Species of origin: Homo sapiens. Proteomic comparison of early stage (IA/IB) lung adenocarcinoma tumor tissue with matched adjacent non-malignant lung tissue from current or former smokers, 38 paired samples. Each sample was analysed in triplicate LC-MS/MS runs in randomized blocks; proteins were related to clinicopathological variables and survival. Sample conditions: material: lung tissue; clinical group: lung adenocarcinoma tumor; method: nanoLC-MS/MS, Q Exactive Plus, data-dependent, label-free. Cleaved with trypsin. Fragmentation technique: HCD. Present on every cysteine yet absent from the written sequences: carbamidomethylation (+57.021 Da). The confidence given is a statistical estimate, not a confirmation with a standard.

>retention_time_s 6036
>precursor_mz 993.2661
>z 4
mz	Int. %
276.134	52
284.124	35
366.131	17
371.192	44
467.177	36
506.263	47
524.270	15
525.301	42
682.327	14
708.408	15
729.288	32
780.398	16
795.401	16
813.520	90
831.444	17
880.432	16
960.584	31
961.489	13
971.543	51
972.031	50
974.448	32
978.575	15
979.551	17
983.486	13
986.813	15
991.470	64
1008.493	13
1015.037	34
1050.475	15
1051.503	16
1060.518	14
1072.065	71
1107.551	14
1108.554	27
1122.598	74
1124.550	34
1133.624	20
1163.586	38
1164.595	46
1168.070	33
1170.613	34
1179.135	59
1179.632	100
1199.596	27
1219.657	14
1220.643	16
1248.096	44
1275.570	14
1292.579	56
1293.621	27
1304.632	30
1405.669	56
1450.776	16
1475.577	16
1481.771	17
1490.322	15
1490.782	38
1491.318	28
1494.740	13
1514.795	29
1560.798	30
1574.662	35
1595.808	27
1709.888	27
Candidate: SN[Deamidated]YTPITNVPPEVTVLTNSPVELREPNVLICFIDK (strong, 90%)
Modified residues: deamidation on N2
Elemental formula: C178H285N43O57S
Calculated monoisotopic mass: 3969.0445 Da
Precursor mass error: -2.3 ppm
Explained intensity: 38%
Bonds covered: 10 of 34
Source protein: HLA class II histocompatibility antigen, DR alpha chain (HLA-DRA, P01903)
Protein positions: 102-136
Taxon: Homo sapiens
Precursor neutral mass: 3969.035 Da
Explained peaks:
mz,ion
682.33,y5
795.40,y6
971.54,y16^2
1015.04,y17^2
1072.07,y18^2
1122.60,y19^2
1179.14,y20^2
1490.32,y26^2
366.13,b3
467.18,b4
991.47,b9
1170.61,y20-NH3^2
1219.66,y21-H2O^2
1481.77,y26-NH3^2
974.45,b9-NH3
1595.81,b15-H2O
1709.89,b16-NH3
524.27,internal PPEVT
525.30,internal PITNV
1179.63,y20^2 isotope